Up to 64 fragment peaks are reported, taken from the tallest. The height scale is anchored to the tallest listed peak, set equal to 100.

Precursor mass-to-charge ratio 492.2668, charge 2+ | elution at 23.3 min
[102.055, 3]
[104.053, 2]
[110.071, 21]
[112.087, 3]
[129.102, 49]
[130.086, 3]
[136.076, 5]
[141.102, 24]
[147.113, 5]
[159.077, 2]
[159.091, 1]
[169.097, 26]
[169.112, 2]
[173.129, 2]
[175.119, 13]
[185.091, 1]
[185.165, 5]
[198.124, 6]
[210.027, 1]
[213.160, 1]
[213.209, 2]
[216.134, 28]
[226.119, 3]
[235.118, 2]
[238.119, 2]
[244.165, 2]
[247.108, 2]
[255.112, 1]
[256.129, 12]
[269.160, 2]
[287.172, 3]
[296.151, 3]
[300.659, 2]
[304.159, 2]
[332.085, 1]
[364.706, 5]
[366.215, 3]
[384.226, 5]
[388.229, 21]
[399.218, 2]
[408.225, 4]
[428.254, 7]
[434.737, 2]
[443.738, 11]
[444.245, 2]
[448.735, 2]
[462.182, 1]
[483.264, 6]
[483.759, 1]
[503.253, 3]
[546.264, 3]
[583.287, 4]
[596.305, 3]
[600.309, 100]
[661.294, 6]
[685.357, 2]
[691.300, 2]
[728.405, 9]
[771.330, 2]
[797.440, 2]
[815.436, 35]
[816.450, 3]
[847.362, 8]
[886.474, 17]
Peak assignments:
mz,ion
175.119,y1
388.229,y3
503.253,y4
600.309,y5
300.659,y5(2+)
728.405,y6
364.706,y6(2+)
815.436,y7
408.225,y7(2+)
886.474,y8
443.738,y8(2+)
169.097,b2
256.129,b3
384.226,b4
596.305,b6
583.287,y5-NH3
399.218,y7-H2O(2+)
434.737,y8-H2O(2+)
238.119,b3-H2O
366.215,b4-H2O
141.102,a2
483.264,precursor-H2O(2+)
159.077,internal AS
198.124,internal SK-H2O
216.134,internal SK
269.160,internal ASK-H2O
287.172,internal ASK
112.087,immonium R-NH3
Putative peptide: PASKPDVNR [near certain]
Modifications: none
Molecular formula: C41H70N14O14
Calculated monoisotopic mass: 982.5196 Da
Precursor error: -0.6 ppm
Share of listed intensity explained: 68%
Backbone bonds with an ion: 7 of 8
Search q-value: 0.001
Source protein: Proline-rich transmembrane protein 2 (Prrt2, E9PUL5)
Position in protein: 110-118
Measured neutral mass: 982.519 Da
Specificity: one end was not made by the enzyme
Residues whose order the peaks leave open: V7-N8

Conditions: Species of origin: Mus musculus. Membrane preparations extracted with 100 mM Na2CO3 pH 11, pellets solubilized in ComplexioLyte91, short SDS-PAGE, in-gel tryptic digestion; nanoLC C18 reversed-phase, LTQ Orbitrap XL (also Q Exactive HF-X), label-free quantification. Conditions of this sample: genotype: wild type; material: forebrain; extract: integral membrane fraction (carbonate-extracted); time: adult. The digest was prepared with trypsin.